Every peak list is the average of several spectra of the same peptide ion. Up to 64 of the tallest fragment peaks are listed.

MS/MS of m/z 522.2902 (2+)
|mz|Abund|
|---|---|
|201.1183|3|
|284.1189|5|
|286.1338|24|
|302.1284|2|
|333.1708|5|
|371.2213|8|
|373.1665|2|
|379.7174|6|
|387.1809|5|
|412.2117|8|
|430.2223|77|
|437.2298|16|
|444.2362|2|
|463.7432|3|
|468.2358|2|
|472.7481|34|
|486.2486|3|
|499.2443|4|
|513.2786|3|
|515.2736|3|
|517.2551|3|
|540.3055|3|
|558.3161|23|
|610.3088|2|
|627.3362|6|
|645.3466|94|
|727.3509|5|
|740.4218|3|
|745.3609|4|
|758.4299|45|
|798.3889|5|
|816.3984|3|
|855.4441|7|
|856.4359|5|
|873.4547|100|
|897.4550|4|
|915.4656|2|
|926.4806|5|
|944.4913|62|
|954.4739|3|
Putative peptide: VADISKPGEK (0.99)
PTMs: none; Monoisotopic mass: 1042.5659 Da; Explained intensity: 93%; Bonds covered: 8 of 9; Order not shown by the fragments: G8-E9
Peak assignments:
int(IS)	201.1183
int(PGE)	284.1189
b3	286.1338
y3	333.1708
y7++	379.7174
int(ADIS)	387.1809
y4-H2O	412.2117
y4	430.2223
y8++	437.2298
int(DISK)	444.2362
y9-H2O++	463.7432
b5-H2O	468.2358
y9++	472.7481
b5	486.2486
prec-H2O++	513.2786
y5-H2O	540.3055
y5	558.3161
y6-H2O	627.3362
y6	645.3466
y7-H2O	740.4218
y7	758.4299
y8-H2O	855.4441
y8-NH3	856.4359
y8	873.4547
b9	897.4550
y9-H2O	926.4806
y9	944.4913

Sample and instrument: The sample under study is from Zea mays. Dissociation method: CID.